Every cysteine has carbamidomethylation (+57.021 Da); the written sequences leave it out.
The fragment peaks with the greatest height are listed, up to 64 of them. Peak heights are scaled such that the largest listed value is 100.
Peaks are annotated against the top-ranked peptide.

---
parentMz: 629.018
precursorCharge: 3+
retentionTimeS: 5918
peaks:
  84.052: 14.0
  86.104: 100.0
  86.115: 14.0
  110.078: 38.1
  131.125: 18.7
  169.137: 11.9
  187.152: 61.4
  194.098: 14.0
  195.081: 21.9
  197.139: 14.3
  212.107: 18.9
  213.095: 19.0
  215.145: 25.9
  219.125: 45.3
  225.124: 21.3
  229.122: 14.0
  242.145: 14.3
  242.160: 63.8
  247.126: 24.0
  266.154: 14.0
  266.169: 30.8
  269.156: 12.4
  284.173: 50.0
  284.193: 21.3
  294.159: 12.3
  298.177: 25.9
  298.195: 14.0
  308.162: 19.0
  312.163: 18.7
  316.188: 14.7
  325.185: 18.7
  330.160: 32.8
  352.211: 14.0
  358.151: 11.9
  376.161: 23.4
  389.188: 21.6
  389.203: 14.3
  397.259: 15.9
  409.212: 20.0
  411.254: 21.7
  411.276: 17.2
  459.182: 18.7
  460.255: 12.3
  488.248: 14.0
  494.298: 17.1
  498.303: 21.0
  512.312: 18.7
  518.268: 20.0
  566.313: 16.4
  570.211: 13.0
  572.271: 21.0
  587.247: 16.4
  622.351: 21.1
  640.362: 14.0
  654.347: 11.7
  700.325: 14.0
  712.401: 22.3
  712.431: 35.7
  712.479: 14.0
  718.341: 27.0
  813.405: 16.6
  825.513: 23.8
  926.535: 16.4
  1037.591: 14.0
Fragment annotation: y2 +HK 284.173, y3 +I 397.259, y4 +T 498.303, y6 +TL 712.431, y7 +I 825.513, y8 +T 926.535, b2 +LQ 242.145, b3 +M(+15.99) 389.188, b4 +V 488.248, b6 +ET 718.341, y9-NH3 1037.591, b2-NH3 225.124, b3-CH4SO 325.185, b6-CH4SO 654.347, b6-H2O 700.325, b7-H2O 813.405, a4 460.255, int(TIT-H2O) 298.177, int(TIT) 316.188, int(VET) 330.160
Candidates, best first:
* LQM(+15.99)VETLQTITLTIHK	confident, 99%
Calculated mass: 1884.0390 Da; Cleavages seen: 10 of 15; Residues the ladder does not order: L1-Q2, E5-T6, L7-Q8, T11-L12, H15-K16

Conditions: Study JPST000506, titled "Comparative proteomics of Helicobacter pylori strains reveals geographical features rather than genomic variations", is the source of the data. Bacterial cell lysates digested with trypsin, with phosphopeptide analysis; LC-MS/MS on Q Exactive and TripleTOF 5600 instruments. Sample conditions: organism: Helicobacter pylori. Proteins were subjected to digestion with trypsin.